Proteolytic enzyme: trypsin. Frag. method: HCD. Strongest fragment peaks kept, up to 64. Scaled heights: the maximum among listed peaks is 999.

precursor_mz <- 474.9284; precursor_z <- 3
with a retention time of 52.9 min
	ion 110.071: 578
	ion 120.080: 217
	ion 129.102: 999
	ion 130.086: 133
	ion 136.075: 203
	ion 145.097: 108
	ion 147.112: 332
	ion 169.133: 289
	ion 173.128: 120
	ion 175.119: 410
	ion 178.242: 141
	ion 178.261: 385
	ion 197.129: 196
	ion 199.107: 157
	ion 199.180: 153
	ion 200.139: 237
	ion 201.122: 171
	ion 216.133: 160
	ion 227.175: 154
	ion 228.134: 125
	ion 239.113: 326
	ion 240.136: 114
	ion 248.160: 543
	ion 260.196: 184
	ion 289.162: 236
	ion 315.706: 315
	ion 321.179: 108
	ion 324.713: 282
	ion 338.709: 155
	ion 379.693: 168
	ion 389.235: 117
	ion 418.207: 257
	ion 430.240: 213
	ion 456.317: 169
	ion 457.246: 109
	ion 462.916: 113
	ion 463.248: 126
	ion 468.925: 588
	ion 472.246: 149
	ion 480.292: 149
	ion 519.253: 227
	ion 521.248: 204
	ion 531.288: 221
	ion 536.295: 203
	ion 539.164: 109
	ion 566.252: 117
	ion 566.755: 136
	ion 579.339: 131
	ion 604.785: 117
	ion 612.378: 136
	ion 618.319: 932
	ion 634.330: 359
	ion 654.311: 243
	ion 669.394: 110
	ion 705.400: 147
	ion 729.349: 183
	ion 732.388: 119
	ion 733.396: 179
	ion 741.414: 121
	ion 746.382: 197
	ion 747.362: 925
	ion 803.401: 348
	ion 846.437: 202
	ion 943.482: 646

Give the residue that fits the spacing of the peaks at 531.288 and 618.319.
Gap of 87.031 observed, consistent with residue mass 87.032 for serine (S).

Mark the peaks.
m/z 175.12: y1
m/z 289.16: y2
m/z 418.21: y3
m/z 531.29: y4
m/z 618.32: y5
m/z 747.36: y6
m/z 846.44: y7
m/z 943.48: y8
m/z 472.25: y8++
m/z 536.30: y9++
m/z 239.11: b2
m/z 480.29: b4
m/z 338.71: b6++
m/z 729.35: y6-H2O
m/z 468.93: prec-H2O+++
m/z 110.07: H immonium

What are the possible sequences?
HTIKPVESIENR
How sure: secure

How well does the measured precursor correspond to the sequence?
Theoretical m/z 474.9282; mass error +0.5 ppm.

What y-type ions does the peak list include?
y1, y2, y3, y4, y5, y6, y7, y8 and y9.

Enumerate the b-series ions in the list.
b2, b4 and b6.